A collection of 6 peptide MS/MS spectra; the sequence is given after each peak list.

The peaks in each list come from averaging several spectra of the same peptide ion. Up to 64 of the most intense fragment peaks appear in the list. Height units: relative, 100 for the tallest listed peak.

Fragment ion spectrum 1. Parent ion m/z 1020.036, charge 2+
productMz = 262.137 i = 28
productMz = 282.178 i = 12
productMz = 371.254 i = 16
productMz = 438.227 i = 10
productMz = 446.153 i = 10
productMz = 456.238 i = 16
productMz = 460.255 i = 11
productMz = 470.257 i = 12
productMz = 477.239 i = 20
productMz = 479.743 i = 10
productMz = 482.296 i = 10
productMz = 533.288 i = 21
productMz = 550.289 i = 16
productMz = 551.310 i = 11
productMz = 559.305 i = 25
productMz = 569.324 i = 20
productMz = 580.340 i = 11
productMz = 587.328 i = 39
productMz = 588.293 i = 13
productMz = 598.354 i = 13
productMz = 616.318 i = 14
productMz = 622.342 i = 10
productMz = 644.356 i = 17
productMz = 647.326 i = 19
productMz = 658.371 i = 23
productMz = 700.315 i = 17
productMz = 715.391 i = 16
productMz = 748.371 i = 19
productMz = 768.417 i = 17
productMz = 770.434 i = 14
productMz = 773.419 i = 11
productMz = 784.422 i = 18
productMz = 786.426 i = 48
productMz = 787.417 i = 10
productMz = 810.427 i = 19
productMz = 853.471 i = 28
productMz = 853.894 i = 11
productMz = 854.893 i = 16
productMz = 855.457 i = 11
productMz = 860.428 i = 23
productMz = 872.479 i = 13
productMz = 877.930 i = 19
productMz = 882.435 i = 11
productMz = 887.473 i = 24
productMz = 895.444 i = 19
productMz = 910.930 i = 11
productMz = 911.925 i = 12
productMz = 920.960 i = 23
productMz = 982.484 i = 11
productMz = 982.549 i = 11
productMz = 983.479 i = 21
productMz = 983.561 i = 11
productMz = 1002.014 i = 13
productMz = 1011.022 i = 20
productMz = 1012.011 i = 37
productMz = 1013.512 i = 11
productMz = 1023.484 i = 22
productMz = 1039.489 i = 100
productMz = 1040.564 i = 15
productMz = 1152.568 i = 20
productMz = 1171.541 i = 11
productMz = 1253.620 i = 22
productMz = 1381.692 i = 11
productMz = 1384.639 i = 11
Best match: VVSTSLAGATLGSFTGGSLADK [very strong]
Share of listed intensity explained: 47%
Peak labels:
productMz = 262.137 i = 28 ann = y2
productMz = 282.178 i = 12 ann = ?
productMz = 371.254 i = 16 ann = ?
productMz = 438.227 i = 10 ann = ?
productMz = 446.153 i = 10 ann = ?
productMz = 456.238 i = 16 ann = b5-H2O
productMz = 460.255 i = 11 ann = ?
productMz = 470.257 i = 12 ann = ?
productMz = 477.239 i = 20 ann = ?
productMz = 479.743 i = 10 ann = ?
productMz = 482.296 i = 10 ann = ?
productMz = 533.288 i = 21 ann = y5
productMz = 550.289 i = 16 ann = ?
productMz = 551.310 i = 11 ann = ?
productMz = 559.305 i = 25 ann = ?
productMz = 569.324 i = 20 ann = b6-H2O
productMz = 580.340 i = 11 ann = ?
productMz = 587.328 i = 39 ann = b6
productMz = 588.293 i = 13 ann = ?
productMz = 598.354 i = 13 ann = ?
productMz = 616.318 i = 14 ann = ?
productMz = 622.342 i = 10 ann = ?
productMz = 644.356 i = 17 ann = ?
productMz = 647.326 i = 19 ann = y7
productMz = 658.371 i = 23 ann = b7
productMz = 700.315 i = 17 ann = ?
productMz = 715.391 i = 16 ann = b8
productMz = 748.371 i = 19 ann = y8
productMz = 768.417 i = 17 ann = b9-H2O
productMz = 770.434 i = 14 ann = ?
productMz = 773.419 i = 11 ann = ?
productMz = 784.422 i = 18 ann = ?
productMz = 786.426 i = 48 ann = b9
productMz = 787.417 i = 10 ann = b9+i
productMz = 810.427 i = 19 ann = ?
productMz = 853.471 i = 28 ann = ?
productMz = 853.894 i = 11 ann = ?
productMz = 854.893 i = 16 ann = ?
productMz = 855.457 i = 11 ann = ?
productMz = 860.428 i = 23 ann = ?
productMz = 872.479 i = 13 ann = ?
productMz = 877.930 i = 19 ann = ?
productMz = 882.435 i = 11 ann = ?
productMz = 887.473 i = 24 ann = b10
productMz = 895.444 i = 19 ann = y9
productMz = 910.930 i = 11 ann = ?
productMz = 911.925 i = 12 ann = ?
productMz = 920.960 i = 23 ann = y20²⁺
productMz = 982.484 i = 11 ann = y10
productMz = 982.549 i = 11 ann = b11-H2O
productMz = 983.479 i = 21 ann = ?
productMz = 983.561 i = 11 ann = b11-H2O+i
productMz = 1002.014 i = 13 ann = ?
productMz = 1011.022 i = 20 ann = p-H2O²⁺
productMz = 1012.011 i = 37 ann = ?
productMz = 1013.512 i = 11 ann = ?
productMz = 1023.484 i = 22 ann = ?
productMz = 1039.489 i = 100 ann = y11
productMz = 1040.564 i = 15 ann = ?
productMz = 1152.568 i = 20 ann = y12
productMz = 1171.541 i = 11 ann = ?
productMz = 1253.620 i = 22 ann = y13
productMz = 1381.692 i = 11 ann = y15
productMz = 1384.639 i = 11 ann = ?

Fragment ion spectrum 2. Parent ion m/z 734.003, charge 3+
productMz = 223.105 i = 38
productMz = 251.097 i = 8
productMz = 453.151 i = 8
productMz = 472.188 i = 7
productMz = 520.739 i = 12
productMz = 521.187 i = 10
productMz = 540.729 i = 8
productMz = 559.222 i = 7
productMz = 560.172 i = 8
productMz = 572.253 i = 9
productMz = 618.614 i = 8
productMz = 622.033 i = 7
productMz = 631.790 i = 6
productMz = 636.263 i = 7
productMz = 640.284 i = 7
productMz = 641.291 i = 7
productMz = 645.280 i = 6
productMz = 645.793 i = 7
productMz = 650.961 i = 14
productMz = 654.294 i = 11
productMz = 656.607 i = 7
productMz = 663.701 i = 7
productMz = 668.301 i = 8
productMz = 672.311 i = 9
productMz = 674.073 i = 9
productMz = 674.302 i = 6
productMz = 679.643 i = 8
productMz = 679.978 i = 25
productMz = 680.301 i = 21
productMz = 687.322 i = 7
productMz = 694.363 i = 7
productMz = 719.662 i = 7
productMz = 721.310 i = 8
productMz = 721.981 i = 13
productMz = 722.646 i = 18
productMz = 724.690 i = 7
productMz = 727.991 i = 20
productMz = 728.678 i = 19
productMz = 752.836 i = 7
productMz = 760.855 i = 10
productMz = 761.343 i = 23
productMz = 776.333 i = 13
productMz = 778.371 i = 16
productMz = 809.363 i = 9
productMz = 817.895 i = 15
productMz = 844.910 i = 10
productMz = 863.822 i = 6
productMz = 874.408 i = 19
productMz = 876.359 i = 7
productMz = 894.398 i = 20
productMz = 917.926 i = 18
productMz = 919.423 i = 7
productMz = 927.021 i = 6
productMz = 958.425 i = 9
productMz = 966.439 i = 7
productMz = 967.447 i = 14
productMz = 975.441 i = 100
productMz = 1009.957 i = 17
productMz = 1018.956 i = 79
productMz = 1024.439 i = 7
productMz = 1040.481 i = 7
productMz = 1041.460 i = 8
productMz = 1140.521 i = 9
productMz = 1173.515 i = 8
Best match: YSN[Deamidated]SNIEIHTFN[Deamidated]QSQYPR [strong]
Share of listed intensity explained: 55%
Peak labels:
productMz = 223.105 i = 38 ann = a2
productMz = 251.097 i = 8 ann = b2
productMz = 453.151 i = 8 ann = b4
productMz = 472.188 i = 7 ann = ?
productMz = 520.739 i = 12 ann = y8²⁺
productMz = 521.187 i = 10 ann = ?
productMz = 540.729 i = 8 ann = ?
productMz = 559.222 i = 7 ann = ?
productMz = 560.172 i = 8 ann = ?
productMz = 572.253 i = 9 ann = b10-NH3²⁺
productMz = 618.614 i = 8 ann = ?
productMz = 622.033 i = 7 ann = ?
productMz = 631.790 i = 6 ann = ?
productMz = 636.263 i = 7 ann = ?
productMz = 640.284 i = 7 ann = ?
productMz = 641.291 i = 7 ann = ?
productMz = 645.280 i = 6 ann = b11-H2O²⁺
productMz = 645.793 i = 7 ann = b11-NH3²⁺
productMz = 650.961 i = 14 ann = ?
productMz = 654.294 i = 11 ann = b11²⁺
productMz = 656.607 i = 7 ann = ?
productMz = 663.701 i = 7 ann = ?
productMz = 668.301 i = 8 ann = ?
productMz = 672.311 i = 9 ann = ?
productMz = 674.073 i = 9 ann = ?
productMz = 674.302 i = 6 ann = ?
productMz = 679.643 i = 8 ann = y17³⁺
productMz = 679.978 i = 25 ann = ?
productMz = 680.301 i = 21 ann = b6
productMz = 687.322 i = 7 ann = y11-H2O²⁺
productMz = 694.363 i = 7 ann = ?
productMz = 719.662 i = 7 ann = ?
productMz = 721.310 i = 8 ann = ?
productMz = 721.981 i = 13 ann = ?
productMz = 722.646 i = 18 ann = ?
productMz = 724.690 i = 7 ann = ?
productMz = 727.991 i = 20 ann = p-H2O³⁺
productMz = 728.678 i = 19 ann = ?
productMz = 752.836 i = 7 ann = ?
productMz = 760.855 i = 10 ann = y12²⁺
productMz = 761.343 i = 23 ann = y6-NH3
productMz = 776.333 i = 13 ann = ?
productMz = 778.371 i = 16 ann = y6
productMz = 809.363 i = 9 ann = ?
productMz = 817.895 i = 15 ann = ?
productMz = 844.910 i = 10 ann = ?
productMz = 863.822 i = 6 ann = ?
productMz = 874.408 i = 19 ann = y14²⁺
productMz = 876.359 i = 7 ann = y7-NH3
productMz = 894.398 i = 20 ann = ?
productMz = 917.926 i = 18 ann = y15²⁺
productMz = 919.423 i = 7 ann = ?
productMz = 927.021 i = 6 ann = ?
productMz = 958.425 i = 9 ann = ?
productMz = 966.439 i = 7 ann = y16-H2O²⁺
productMz = 967.447 i = 14 ann = ?
productMz = 975.441 i = 100 ann = y16²⁺
productMz = 1009.957 i = 17 ann = y17-H2O²⁺
productMz = 1018.956 i = 79 ann = y17²⁺
productMz = 1024.439 i = 7 ann = ?
productMz = 1040.481 i = 7 ann = y8
productMz = 1041.460 i = 8 ann = b9-H2O
productMz = 1140.521 i = 9 ann = ?
productMz = 1173.515 i = 8 ann = ?

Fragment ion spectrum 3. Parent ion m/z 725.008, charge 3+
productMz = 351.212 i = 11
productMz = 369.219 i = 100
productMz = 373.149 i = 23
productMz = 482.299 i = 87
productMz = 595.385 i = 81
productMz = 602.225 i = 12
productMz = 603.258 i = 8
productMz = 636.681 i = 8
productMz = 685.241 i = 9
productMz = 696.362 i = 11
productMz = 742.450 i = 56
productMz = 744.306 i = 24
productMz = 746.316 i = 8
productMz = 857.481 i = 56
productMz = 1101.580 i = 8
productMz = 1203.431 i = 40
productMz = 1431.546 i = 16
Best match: WGELEEDDGGDLDFLLPPR [strong]
Share of listed intensity explained: 89%
Peak labels:
productMz = 351.212 i = 11 ann = y3-H2O
productMz = 369.219 i = 100 ann = y3
productMz = 373.149 i = 23 ann = b3
productMz = 482.299 i = 87 ann = y4
productMz = 595.385 i = 81 ann = y5
productMz = 602.225 i = 12 ann = ?
productMz = 603.258 i = 8 ann = ?
productMz = 636.681 i = 8 ann = ?
productMz = 685.241 i = 9 ann = ?
productMz = 696.362 i = 11 ann = ?
productMz = 742.450 i = 56 ann = y6
productMz = 744.306 i = 24 ann = b6
productMz = 746.316 i = 8 ann = ?
productMz = 857.481 i = 56 ann = y7
productMz = 1101.580 i = 8 ann = ?
productMz = 1203.431 i = 40 ann = b11
productMz = 1431.546 i = 16 ann = b13

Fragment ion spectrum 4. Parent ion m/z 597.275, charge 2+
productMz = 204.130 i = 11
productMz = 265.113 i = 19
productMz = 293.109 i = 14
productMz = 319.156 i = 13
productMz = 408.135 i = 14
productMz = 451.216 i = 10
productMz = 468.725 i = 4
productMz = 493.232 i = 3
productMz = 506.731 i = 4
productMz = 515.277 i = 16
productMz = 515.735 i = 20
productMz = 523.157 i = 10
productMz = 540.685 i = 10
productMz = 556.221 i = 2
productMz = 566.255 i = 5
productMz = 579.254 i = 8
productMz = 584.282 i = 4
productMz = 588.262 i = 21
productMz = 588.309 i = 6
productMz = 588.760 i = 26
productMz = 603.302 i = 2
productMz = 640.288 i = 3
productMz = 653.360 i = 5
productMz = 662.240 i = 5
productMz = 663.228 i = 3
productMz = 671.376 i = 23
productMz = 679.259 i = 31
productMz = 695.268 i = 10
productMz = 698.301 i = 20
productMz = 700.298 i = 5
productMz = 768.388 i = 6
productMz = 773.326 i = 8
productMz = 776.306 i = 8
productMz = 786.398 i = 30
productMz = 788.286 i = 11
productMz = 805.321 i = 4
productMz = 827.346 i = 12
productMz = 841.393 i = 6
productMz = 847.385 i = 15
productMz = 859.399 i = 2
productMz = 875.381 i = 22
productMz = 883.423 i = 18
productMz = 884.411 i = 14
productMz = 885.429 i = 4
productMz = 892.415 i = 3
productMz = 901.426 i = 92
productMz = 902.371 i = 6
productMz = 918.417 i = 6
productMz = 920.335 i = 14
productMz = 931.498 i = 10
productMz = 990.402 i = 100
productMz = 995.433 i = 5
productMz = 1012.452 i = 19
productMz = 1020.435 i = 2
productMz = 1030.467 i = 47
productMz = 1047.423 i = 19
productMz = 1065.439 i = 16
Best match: YEDDRPVDGK [very strong]
Share of listed intensity explained: 77%
Peak labels:
productMz = 204.130 i = 11 ann = y2
productMz = 265.113 i = 19 ann = a2
productMz = 293.109 i = 14 ann = b2
productMz = 319.156 i = 13 ann = y3
productMz = 408.135 i = 14 ann = b3
productMz = 451.216 i = 10 ann = y8²⁺
productMz = 468.725 i = 4 ann = ?
productMz = 493.232 i = 3 ann = ?
productMz = 506.731 i = 4 ann = y9-H2O²⁺
productMz = 515.277 i = 16 ann = y5
productMz = 515.735 i = 20 ann = y9²⁺
productMz = 523.157 i = 10 ann = b4
productMz = 540.685 i = 10 ann = ?
productMz = 556.221 i = 2 ann = ?
productMz = 566.255 i = 5 ann = ?
productMz = 579.254 i = 8 ann = ?
productMz = 584.282 i = 4 ann = ?
productMz = 588.262 i = 21 ann = p-H2O²⁺
productMz = 588.309 i = 6 ann = ?
productMz = 588.760 i = 26 ann = p-NH3²⁺
productMz = 603.302 i = 2 ann = ?
productMz = 640.288 i = 3 ann = ?
productMz = 653.360 i = 5 ann = y6-H2O
productMz = 662.240 i = 5 ann = b5-NH3
productMz = 663.228 i = 3 ann = ?
productMz = 671.376 i = 23 ann = y6
productMz = 679.259 i = 31 ann = b5
productMz = 695.268 i = 10 ann = ?
productMz = 698.301 i = 20 ann = ?
productMz = 700.298 i = 5 ann = ?
productMz = 768.388 i = 6 ann = y7-H2O
productMz = 773.326 i = 8 ann = ?
productMz = 776.306 i = 8 ann = b6
productMz = 786.398 i = 30 ann = y7
productMz = 788.286 i = 11 ann = ?
productMz = 805.321 i = 4 ann = ?
productMz = 827.346 i = 12 ann = ?
productMz = 841.393 i = 6 ann = ?
productMz = 847.385 i = 15 ann = a7
productMz = 859.399 i = 2 ann = ?
productMz = 875.381 i = 22 ann = b7
productMz = 883.423 i = 18 ann = y8-H2O
productMz = 884.411 i = 14 ann = y8-H2O+i
productMz = 885.429 i = 4 ann = y8-H2O+2i
productMz = 892.415 i = 3 ann = ?
productMz = 901.426 i = 92 ann = y8
productMz = 902.371 i = 6 ann = ?
productMz = 918.417 i = 6 ann = ?
productMz = 920.335 i = 14 ann = ?
productMz = 931.498 i = 10 ann = ?
productMz = 990.402 i = 100 ann = b8
productMz = 995.433 i = 5 ann = ?
productMz = 1012.452 i = 19 ann = y9-H2O
productMz = 1020.435 i = 2 ann = ?
productMz = 1030.467 i = 47 ann = y9
productMz = 1047.423 i = 19 ann = b9
productMz = 1065.439 i = 16 ann = ?

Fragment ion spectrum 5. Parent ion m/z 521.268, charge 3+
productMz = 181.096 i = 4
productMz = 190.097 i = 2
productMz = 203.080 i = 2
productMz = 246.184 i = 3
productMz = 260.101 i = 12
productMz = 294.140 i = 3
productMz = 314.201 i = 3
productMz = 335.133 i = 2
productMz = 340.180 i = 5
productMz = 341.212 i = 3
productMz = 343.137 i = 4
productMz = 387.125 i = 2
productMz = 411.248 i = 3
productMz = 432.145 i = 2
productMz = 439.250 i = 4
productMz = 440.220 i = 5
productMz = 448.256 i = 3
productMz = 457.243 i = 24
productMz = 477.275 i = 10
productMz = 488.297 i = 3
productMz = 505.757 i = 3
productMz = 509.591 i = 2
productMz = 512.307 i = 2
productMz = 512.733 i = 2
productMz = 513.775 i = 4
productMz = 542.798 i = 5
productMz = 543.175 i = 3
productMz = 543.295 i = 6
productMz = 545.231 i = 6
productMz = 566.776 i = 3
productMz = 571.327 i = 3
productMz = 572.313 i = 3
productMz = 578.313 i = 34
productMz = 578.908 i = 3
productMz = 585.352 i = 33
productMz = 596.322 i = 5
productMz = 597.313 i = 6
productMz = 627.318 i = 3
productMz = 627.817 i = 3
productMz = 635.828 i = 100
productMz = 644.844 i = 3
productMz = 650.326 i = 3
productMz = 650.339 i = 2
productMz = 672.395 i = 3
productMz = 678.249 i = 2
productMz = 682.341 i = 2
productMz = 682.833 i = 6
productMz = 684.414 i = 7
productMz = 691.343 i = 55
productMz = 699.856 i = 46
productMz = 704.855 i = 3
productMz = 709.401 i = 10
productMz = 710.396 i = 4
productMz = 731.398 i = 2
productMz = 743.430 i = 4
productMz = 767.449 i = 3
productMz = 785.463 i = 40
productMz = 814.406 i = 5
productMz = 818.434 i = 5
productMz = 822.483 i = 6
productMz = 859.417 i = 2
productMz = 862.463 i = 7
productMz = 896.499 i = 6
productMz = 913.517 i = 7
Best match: YQDAMNILRPQGR [very strong]
Share of listed intensity explained: 57%
Peak labels:
productMz = 181.096 i = 4 ann = ?
productMz = 190.097 i = 2 ann = ?
productMz = 203.080 i = 2 ann = internal AM
productMz = 246.184 i = 3 ann = ?
productMz = 260.101 i = 12 ann = ?
productMz = 294.140 i = 3 ann = ?
productMz = 314.201 i = 3 ann = ?
productMz = 335.133 i = 2 ann = ?
productMz = 340.180 i = 5 ann = ?
productMz = 341.212 i = 3 ann = internal NIL
productMz = 343.137 i = 4 ann = ?
productMz = 387.125 i = 2 ann = ?
productMz = 411.248 i = 3 ann = ?
productMz = 432.145 i = 2 ann = internal DAMN
productMz = 439.250 i = 4 ann = ?
productMz = 440.220 i = 5 ann = y4-NH3
productMz = 448.256 i = 3 ann = ?
productMz = 457.243 i = 24 ann = y4
productMz = 477.275 i = 10 ann = y8²⁺
productMz = 488.297 i = 3 ann = ?
productMz = 505.757 i = 3 ann = ?
productMz = 509.591 i = 2 ann = ?
productMz = 512.307 i = 2 ann = ?
productMz = 512.733 i = 2 ann = ?
productMz = 513.775 i = 4 ann = ?
productMz = 542.798 i = 5 ann = y9²⁺
productMz = 543.175 i = 3 ann = ?
productMz = 543.295 i = 6 ann = y9²⁺+i
productMz = 545.231 i = 6 ann = ?
productMz = 566.776 i = 3 ann = ?
productMz = 571.327 i = 3 ann = ?
productMz = 572.313 i = 3 ann = ?
productMz = 578.313 i = 34 ann = y10²⁺
productMz = 578.908 i = 3 ann = ?
productMz = 585.352 i = 33 ann = ?
productMz = 596.322 i = 5 ann = y5-NH3
productMz = 597.313 i = 6 ann = ?
productMz = 627.318 i = 3 ann = y11-NH3²⁺
productMz = 627.817 i = 3 ann = y11-NH3²⁺+i
productMz = 635.828 i = 100 ann = y11²⁺
productMz = 644.844 i = 3 ann = ?
productMz = 650.326 i = 3 ann = ?
productMz = 650.339 i = 2 ann = ?
productMz = 672.395 i = 3 ann = ?
productMz = 678.249 i = 2 ann = ?
productMz = 682.341 i = 2 ann = ?
productMz = 682.833 i = 6 ann = ?
productMz = 684.414 i = 7 ann = ?
productMz = 691.343 i = 55 ann = y12-NH3²⁺
productMz = 699.856 i = 46 ann = y12²⁺
productMz = 704.855 i = 3 ann = ?
productMz = 709.401 i = 10 ann = y6-NH3
productMz = 710.396 i = 4 ann = y6-NH3+i
productMz = 731.398 i = 2 ann = ?
productMz = 743.430 i = 4 ann = ?
productMz = 767.449 i = 3 ann = ?
productMz = 785.463 i = 40 ann = ?
productMz = 814.406 i = 5 ann = ?
productMz = 818.434 i = 5 ann = ?
productMz = 822.483 i = 6 ann = y7-NH3
productMz = 859.417 i = 2 ann = ?
productMz = 862.463 i = 7 ann = ?
productMz = 896.499 i = 6 ann = ?
productMz = 913.517 i = 7 ann = ?

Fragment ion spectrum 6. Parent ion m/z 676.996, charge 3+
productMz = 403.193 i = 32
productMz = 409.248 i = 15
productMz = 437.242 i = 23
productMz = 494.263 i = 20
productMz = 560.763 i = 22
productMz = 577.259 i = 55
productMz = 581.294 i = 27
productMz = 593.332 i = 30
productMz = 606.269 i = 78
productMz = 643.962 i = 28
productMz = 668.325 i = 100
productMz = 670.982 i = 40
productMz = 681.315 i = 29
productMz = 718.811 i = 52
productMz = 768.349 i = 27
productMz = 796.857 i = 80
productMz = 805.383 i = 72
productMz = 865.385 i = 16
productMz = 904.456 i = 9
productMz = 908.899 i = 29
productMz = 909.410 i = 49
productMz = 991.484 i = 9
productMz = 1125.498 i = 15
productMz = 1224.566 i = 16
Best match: VLSHGVGGSDESVHSTFASR [very strong]
Share of listed intensity explained: 100%
Peak labels:
productMz = 403.193 i = 32 ann = y7²⁺
productMz = 409.248 i = 15 ann = a4
productMz = 437.242 i = 23 ann = b4
productMz = 494.263 i = 20 ann = b5
productMz = 560.763 i = 22 ann = y10²⁺
productMz = 577.259 i = 55 ann = y17³⁺
productMz = 581.294 i = 27 ann = y5
productMz = 593.332 i = 30 ann = b6
productMz = 606.269 i = 78 ann = y18³⁺
productMz = 643.962 i = 28 ann = y19³⁺
productMz = 668.325 i = 100 ann = y6
productMz = 670.982 i = 40 ann = p-H2O³⁺
productMz = 681.315 i = 29 ann = b14²⁺
productMz = 718.811 i = 52 ann = y14²⁺
productMz = 768.349 i = 27 ann = y15²⁺
productMz = 796.857 i = 80 ann = y16²⁺
productMz = 805.383 i = 72 ann = y7
productMz = 865.385 i = 16 ann = y17²⁺
productMz = 904.456 i = 9 ann = y8
productMz = 908.899 i = 29 ann = y18²⁺
productMz = 909.410 i = 49 ann = y18²⁺+i
productMz = 991.484 i = 9 ann = y9
productMz = 1125.498 i = 15 ann = b12
productMz = 1224.566 i = 16 ann = b13

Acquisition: Source species: Zea mays. The peptide ions were fragmented by CID.